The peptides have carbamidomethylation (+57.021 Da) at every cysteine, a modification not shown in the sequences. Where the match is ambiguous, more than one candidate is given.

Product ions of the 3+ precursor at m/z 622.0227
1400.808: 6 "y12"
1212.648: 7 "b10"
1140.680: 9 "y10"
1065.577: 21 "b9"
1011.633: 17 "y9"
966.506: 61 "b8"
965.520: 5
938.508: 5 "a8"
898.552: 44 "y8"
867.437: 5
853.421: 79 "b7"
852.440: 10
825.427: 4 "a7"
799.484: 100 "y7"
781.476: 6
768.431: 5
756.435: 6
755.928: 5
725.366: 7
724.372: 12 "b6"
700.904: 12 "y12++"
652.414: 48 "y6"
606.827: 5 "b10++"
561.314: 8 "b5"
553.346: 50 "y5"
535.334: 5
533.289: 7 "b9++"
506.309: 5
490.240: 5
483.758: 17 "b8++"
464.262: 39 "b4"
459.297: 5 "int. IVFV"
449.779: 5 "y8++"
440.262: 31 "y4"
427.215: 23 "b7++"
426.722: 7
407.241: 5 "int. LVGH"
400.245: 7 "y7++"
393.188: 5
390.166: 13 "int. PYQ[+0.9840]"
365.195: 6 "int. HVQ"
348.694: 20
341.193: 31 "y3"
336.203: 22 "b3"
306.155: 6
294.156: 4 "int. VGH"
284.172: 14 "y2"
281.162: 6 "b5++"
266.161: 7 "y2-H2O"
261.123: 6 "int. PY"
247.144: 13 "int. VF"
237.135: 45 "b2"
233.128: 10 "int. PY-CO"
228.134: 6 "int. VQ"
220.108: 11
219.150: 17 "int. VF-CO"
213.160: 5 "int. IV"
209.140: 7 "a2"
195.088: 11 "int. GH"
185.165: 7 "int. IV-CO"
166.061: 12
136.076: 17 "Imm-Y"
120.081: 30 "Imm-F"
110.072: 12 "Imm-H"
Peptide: VHVQPYQ[+0.9840]IVFVLVGHK
Assignment confidence: 0.99
Calculated mass: 1863.0407 Da
Mass error: +3.0 ppm
Intensity explained: 88%
Bonds covered: 13 of 15
Protein: Ras-related protein Rab-39B (RAB39B, Q96DA2)
Location: 109-124
Species: Homo sapiens
Neutral mass: 1863.046 Da
Order not fixed by the main ion series: V1-H2, H15-K16

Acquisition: Source species: Homo sapiens. The peptides come from proteins digested with trypsin. For these spectra the fragmentation method was HCD.